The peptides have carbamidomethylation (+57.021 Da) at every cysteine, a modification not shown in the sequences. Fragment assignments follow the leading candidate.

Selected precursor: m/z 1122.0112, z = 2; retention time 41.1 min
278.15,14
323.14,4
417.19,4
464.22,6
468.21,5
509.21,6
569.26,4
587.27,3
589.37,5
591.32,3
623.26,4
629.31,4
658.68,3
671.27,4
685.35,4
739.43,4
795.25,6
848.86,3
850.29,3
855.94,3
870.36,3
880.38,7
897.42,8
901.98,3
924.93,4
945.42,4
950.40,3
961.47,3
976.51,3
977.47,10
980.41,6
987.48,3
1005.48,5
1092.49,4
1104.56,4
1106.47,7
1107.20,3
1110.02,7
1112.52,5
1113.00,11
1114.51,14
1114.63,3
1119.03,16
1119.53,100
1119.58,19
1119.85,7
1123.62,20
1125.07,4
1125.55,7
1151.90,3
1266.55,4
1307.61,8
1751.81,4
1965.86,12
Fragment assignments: 278.15 -> y2 | 464.22 -> y4 | 977.47 -> y10 | 1092.49 -> y11 | 509.21 -> b5 | 623.26 -> b6 | 880.38 -> b8 | 1266.55 -> b12 | 1965.86 -> b20 | 1113.00 -> p-H2O(2+)
Interpretation: HANGENAWTGIDGNTGAIADMK
Estimated probability: 0.90
Mods: none | Formula: C93H143N29O34S | Monoisotopic mass: 2242.0073 Da | Error: +0.2 ppm | Matched intensity: 19% | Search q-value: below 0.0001 | Precursor neutral mass: 2242.008 Da

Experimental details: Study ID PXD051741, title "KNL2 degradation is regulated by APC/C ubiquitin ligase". The sample originates from Arabidopsis thaliana. Conditions of this sample: extract: IgG bead affinity purification, in-gel tryptic digest. Protein digestion was performed with trypsin. Spectra were acquired on maXis.